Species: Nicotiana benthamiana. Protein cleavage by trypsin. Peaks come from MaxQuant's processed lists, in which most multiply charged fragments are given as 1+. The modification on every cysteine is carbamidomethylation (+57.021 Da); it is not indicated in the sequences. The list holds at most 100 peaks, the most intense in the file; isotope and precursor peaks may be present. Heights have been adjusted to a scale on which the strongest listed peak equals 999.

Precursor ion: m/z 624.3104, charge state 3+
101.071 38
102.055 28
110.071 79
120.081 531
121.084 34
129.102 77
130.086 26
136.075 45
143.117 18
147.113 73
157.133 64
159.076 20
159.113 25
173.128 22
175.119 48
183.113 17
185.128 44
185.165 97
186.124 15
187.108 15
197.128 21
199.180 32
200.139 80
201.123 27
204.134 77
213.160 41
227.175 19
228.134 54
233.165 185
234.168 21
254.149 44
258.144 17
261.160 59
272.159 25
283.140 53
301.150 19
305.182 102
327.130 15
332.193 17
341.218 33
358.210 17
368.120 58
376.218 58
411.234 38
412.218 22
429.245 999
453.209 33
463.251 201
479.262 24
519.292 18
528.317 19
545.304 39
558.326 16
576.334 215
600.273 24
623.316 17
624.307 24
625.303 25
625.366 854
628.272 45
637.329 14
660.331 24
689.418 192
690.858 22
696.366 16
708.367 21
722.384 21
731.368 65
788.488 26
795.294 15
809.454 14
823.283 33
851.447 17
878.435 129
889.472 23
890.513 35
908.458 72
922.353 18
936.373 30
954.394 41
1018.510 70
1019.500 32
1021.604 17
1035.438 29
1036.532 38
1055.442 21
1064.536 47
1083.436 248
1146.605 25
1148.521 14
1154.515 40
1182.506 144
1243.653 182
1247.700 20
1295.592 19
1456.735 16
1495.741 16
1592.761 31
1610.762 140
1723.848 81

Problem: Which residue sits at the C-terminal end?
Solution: K (lysine).

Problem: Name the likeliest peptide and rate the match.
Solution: FLDDHPGGDEVLLSATGK, 99%

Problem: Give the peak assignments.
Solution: 120.081 = imm F, 1083.436 = b10, 576.334 = y6, 463.251 = y5, 689.418 = y7, 233.165 = a2, 1243.653 = y13, 1182.506 = b11, 1610.762 = y16, 305.182 = y3, 185.165 = VL-CO internal, 1723.848 = y17, 110.071 = imm H, 129.102 = y1-H2O, 204.134 = y2, 147.113 = y1, 261.160 = b2, 376.218 = y4, 368.120 = DDH internal, 628.272 = b5, 254.149 = LSA-H2O internal, 954.394 = b9, 213.160 = VL internal, 1154.515 = a11, 121.084 = imm F isotope, 199.180 = LL-CO internal, 1592.761 = y16-H2O, 102.055 = imm E, 201.123 = LS internal, 788.488 = y8, 130.086 = y1-NH3, 1146.605 = y12, 272.159 = LSA internal, 600.273 = a5, 624.307 = precursor+++, 690.858 = y14++, 173.128 = LS-CO internal, 234.168 = a2 isotope, 1055.442 = a10, 159.076 = SA internal, 227.175 = LL internal, 1295.592 = b12, 183.113 = LS-H2O internal, 358.210 = y4-H2O, 558.326 = y6-H2O, 1495.741 = y15, 187.108 = y2-NH3, 186.124 = y2-H2O, 327.130 = PGGD internal